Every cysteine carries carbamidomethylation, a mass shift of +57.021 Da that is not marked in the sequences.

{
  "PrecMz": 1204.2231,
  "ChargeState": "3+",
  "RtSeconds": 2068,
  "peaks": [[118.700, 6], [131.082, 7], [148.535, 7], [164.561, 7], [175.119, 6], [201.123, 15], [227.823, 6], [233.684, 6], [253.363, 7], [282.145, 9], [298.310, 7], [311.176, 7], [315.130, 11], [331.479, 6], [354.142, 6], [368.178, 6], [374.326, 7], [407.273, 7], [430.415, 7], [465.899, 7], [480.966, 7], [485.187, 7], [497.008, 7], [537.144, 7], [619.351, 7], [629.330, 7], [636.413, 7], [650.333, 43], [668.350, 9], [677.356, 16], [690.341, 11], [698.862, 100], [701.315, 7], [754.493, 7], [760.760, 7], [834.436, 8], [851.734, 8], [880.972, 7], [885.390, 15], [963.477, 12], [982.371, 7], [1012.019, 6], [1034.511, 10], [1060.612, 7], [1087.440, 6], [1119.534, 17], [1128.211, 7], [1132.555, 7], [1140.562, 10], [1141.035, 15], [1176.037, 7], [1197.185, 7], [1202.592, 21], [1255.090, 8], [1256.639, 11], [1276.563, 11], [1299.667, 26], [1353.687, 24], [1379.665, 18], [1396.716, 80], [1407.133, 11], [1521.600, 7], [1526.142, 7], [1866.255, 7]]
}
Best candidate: EVAENQQNQSSDPEEEKGSQPPPAAESQSSLR[Deamidated]R (55%); or EVAENQQNQSSDPEEEKGSQPPPAAESQ[Deamidated]SSLRR (35%)
Organism: Homo sapiens | Precursor neutral mass: 3609.647 Da
Fragment ions for the first candidate:
- 698.862: y13(2+)
- 1396.716: y13
- 650.333: y12(2+)
- 1299.667: y12
- 1202.592: y11
- 1379.665: y13-NH3
- 201.123: a2
- 1141.035: y21(2+)
- 963.477: y8
- 690.341: y13-NH3(2+)
- 315.130: int AEN
- 1034.511: y9
- 282.145: b3-H2O
- 834.436: y7
- 1132.555: y21-NH3(2+)
- 485.187: int PEEE
- 619.351: y5
- 175.119: y1

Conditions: The sample was sourced from Homo sapiens. Experimental condition: clinical group: histologically normal; time: adult; material: spinal cord; extract: basic reversed-phase peptide fractionation; method: basic reversed-phase fractionation, LTQ Orbitrap Elite; fraction: 11. Proteins were proteolysed with trypsin. Fragmented by HCD.